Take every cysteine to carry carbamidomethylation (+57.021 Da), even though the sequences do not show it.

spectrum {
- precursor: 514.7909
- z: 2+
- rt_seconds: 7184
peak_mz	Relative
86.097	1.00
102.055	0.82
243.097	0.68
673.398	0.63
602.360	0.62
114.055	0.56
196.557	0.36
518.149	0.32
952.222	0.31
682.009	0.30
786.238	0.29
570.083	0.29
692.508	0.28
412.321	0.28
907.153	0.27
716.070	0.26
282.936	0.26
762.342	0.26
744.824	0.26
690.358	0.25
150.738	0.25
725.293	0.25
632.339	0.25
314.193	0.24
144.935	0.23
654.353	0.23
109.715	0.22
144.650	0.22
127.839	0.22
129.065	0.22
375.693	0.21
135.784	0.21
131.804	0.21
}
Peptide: [Acetyl]-AELASLVQR
Estimated confidence: 99%
Also possible: none in contention
Modifications: acetylation on the N-terminus
Chemical formula: C44H77N13O15
Explained intensity: 38%
Bond coverage: 4 of 8
Organism: Sparus aurata
Observed mass: 1027.567 Da
Assignments: y5 at 602.360, y6 at 673.398, b1 at 114.055, b2 at 243.097, L/I immonium at 86.097, E immonium at 102.055

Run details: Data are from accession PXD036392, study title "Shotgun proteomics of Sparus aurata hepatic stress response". Source organism: Sparus aurata. Recorded for this sample: material: liver; trial: net handling; time: 45 days. Protease used: trypsin. Instrument | Q Exactive.